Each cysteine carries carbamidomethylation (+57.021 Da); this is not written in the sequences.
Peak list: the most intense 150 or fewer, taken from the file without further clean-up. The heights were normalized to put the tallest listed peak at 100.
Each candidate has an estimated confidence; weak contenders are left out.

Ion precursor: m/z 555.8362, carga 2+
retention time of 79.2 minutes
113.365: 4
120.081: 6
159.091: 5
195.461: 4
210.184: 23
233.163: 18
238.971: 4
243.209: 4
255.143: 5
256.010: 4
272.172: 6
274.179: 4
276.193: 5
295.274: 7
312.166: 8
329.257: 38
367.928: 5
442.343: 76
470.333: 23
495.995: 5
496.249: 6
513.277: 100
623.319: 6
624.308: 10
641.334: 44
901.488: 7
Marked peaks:
mz,ion
470.333,y4
513.277,b4
641.334,b5
496.249,b4-NH3
623.319,b5-H2O
624.308,b5-NH3
312.166,b5-H2O²⁺
Candidates:
* LNREQLLPK (confidence 65%)
* something else (confidence 35%)

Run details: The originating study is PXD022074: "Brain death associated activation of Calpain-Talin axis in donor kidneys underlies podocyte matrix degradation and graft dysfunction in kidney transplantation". The sample under study is from Homo sapiens. Experimental condition: run type: fraction series; material: kidney cortex biopsy, pooled; fraction: gel slice 19. Digest: trypsin. Data acquired on Q Exactive HF.